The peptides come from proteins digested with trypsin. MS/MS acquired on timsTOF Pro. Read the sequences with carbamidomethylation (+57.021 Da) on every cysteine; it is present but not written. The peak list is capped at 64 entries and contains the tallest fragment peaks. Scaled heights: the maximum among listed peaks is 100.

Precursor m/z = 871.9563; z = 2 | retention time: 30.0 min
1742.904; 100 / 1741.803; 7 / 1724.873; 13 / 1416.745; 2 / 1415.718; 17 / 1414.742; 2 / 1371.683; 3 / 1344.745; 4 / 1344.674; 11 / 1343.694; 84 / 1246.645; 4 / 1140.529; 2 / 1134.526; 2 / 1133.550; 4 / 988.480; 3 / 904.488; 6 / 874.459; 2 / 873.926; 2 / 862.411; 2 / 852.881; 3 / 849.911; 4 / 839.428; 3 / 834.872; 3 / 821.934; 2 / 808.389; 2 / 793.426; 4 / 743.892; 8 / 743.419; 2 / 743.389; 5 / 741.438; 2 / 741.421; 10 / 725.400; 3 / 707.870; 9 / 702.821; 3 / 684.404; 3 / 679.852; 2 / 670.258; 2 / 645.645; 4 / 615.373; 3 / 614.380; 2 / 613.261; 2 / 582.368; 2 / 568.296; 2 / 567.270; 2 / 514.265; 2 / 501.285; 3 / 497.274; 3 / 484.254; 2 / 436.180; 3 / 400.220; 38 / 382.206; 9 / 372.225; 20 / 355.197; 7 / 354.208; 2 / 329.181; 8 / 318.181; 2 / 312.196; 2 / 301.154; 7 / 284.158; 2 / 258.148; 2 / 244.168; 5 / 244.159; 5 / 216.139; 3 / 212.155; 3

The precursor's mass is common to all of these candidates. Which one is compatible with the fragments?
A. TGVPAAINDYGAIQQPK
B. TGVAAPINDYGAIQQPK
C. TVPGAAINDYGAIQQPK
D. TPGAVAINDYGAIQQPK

Candidate B.

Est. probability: 0.99
Peak labels:
244.168  y2 +PK
372.225  y3 +Q
684.404  y6 +AIQ
741.421  y7 +G
904.488  y8 +Y
1133.550  y10 +ND
1246.645  y11 +I
1343.694  y12 +P
1414.742  y13 +A
707.870  y13++
743.389  y14++ +A
258.148  b3 +TGV
329.181  b4 +A
400.220  b5 +A
497.274  b6 +P
839.428  b9 +IND
1371.683  b14
355.197  y3-NH3
382.206  b5-H2O
1742.904  p
743.892  y14++ isotope